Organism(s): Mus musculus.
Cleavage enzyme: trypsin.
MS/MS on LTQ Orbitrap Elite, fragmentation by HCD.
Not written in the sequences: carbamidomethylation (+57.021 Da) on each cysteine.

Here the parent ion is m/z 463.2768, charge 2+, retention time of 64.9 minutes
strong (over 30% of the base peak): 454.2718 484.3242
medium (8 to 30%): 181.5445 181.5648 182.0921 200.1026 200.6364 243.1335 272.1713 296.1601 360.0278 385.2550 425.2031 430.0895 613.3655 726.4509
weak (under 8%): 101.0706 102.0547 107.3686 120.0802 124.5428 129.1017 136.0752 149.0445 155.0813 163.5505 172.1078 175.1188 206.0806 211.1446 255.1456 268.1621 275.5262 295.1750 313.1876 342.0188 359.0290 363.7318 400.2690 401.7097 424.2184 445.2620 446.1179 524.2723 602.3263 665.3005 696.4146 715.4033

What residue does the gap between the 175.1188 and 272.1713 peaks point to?
A difference of 97.0525 is observed; it matches proline (P), residue mass 97.0528.

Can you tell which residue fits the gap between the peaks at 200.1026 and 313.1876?
The gap comes to 113.0850. The residue that fits is leucine or isoleucine (L/I), residue mass 113.0841.

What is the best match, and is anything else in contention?
QALEVIPR
Posterior probability: 99%
Lower-ranked matches: none in contention

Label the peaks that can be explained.
y1 at 175.12; y2 at 272.17; y3 at 385.26; y4 at 484.32; y5 at 613.37; y6 at 726.45; y6^2 at 363.73; b2 at 200.10; b3 at 313.19; y2-NH3 at 255.15; b2-H2O at 182.09; b3-H2O at 295.18; b3-NH3 at 296.16; b4-H2O at 424.22; b4-NH3 at 425.20; b5-NH3 at 524.27; a1 at 101.07; a2 at 172.11; precursor-H2O^2 at 454.27; int. IP at 211.14; int. LE at 243.13; immonium E at 102.05

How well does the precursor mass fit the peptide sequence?
With a calculated m/z of 463.2769, the error comes to -0.2 ppm.